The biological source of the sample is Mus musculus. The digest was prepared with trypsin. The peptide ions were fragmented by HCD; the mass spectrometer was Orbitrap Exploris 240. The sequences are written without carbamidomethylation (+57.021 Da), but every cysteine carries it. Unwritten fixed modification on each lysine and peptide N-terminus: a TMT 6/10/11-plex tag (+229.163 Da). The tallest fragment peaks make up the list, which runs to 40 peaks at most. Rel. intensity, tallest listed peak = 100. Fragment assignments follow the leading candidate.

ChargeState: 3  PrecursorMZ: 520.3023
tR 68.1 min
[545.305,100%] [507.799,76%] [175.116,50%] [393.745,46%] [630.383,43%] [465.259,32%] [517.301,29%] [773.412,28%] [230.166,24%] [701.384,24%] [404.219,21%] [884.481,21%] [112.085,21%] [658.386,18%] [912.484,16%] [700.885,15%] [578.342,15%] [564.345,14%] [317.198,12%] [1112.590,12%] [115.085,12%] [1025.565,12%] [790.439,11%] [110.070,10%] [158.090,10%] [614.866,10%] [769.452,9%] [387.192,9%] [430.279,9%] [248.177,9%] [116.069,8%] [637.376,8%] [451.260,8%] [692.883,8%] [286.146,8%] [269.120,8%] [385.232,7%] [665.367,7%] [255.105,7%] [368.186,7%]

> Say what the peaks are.
112.085 [imm R-NH3]; 158.090 [y1-NH3]; 175.116 [y1]; 230.166 [whole tag]; 286.146 [y2-NH3]; 317.198 [b1]; 385.232 [y6-NH3^2]; 387.192 [y3-NH3]; 393.745 [y6^2]; 404.219 [y3]; 430.279 [b2]; 451.260 [y7^2]; 465.259 [b6^2]; 507.799 [y8^2]; 517.301 [y4]; 545.305 [b3]; 578.342 [b8^2]; 630.383 [y5]; 658.386 [b4]; 769.452 [y6-NH3]; 773.412 [b5]; 884.481 [y7-NH3]; 912.484 [b6-NH3]; 1025.565 [b7-NH3]; 1112.590 [y9-NH3]

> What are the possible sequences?
SIDLN[Deamidated]RLITQR, probability 99%

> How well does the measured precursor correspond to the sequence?
Using the theoretical m/z of 520.3087, one obtains an error of -12.2 ppm.

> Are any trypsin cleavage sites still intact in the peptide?
1; cleavage was missed after R6.

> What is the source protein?
Cytoplasmic FMR1-interacting protein 1 (Cyfip1, Q7TMB8), residues 761 to 771 (not unique: other genes encoding it, 1).

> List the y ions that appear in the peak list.
y1, y3, y4, y5, y6, y7 and y8.